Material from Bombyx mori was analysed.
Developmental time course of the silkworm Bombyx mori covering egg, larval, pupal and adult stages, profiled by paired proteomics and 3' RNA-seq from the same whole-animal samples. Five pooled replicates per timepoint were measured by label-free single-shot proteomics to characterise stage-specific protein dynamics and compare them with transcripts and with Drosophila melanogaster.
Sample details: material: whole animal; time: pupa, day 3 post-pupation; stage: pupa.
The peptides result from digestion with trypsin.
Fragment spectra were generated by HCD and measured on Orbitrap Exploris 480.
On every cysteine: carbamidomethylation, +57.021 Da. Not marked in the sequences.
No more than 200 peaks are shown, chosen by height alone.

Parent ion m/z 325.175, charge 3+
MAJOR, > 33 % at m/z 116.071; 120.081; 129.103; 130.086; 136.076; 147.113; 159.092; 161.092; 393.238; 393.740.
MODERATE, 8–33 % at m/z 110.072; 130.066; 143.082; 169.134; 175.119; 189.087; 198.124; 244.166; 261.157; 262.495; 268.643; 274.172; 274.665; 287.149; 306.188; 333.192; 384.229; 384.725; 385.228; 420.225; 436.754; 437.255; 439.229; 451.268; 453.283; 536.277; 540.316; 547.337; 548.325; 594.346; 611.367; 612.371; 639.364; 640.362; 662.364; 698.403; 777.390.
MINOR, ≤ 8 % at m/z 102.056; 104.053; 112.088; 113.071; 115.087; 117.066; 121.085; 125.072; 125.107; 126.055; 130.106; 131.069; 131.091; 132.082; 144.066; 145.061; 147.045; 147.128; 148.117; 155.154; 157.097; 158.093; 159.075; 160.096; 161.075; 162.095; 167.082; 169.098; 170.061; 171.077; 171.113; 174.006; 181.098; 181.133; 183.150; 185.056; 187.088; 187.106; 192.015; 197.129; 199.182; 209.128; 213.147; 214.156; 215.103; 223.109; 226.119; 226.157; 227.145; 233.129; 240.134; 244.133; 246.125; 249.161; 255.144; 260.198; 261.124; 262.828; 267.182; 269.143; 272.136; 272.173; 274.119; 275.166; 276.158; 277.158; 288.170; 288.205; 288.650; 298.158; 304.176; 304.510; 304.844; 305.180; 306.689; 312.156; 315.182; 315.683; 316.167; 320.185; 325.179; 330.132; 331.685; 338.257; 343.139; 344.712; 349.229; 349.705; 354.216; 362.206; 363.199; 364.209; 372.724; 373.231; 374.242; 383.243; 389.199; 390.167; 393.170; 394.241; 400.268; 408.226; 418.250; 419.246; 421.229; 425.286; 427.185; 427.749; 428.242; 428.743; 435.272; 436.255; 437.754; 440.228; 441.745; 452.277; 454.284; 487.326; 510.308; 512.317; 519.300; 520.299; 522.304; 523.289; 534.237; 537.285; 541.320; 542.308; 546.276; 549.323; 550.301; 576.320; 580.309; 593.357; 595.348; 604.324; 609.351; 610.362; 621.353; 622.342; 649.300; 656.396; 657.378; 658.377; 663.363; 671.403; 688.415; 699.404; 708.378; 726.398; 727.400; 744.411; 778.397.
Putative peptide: PVDDFRPK - very strong, 99%
PTMs: none
Elemental formula: C44H68N12O13
Explained intensity: 24%
Cleavages seen: 6 of 7
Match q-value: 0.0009
Protein's organism: Bombyx mori
Neutral mass: 972.503 Da
Residues whose order the peaks leave open: P1-V2
What each peak is: 112.09 imm. R-NH3, 120.08 imm. F, 121.09 imm. F 13C, 129.10 y1-H2O, 130.09 y1-NH3, 130.11 y1-H2O 13C, 131.09 y1-NH3 13C, 147.11 y1, 148.12 y1 13C, 169.13 a2, 197.13 b2, 226.16 y2-H2O, 244.17 y2, 274.17 y4 2+, 312.16 b3, 330.13 internal-VDD, 331.69 y5 2+, 383.24 y3-NH3, 389.20 y6 2+, 400.27 y3, 427.19 b4, 547.34 y4, 662.36 y5, 663.36 y5 13C, 777.39 y6, 778.40 y6 13C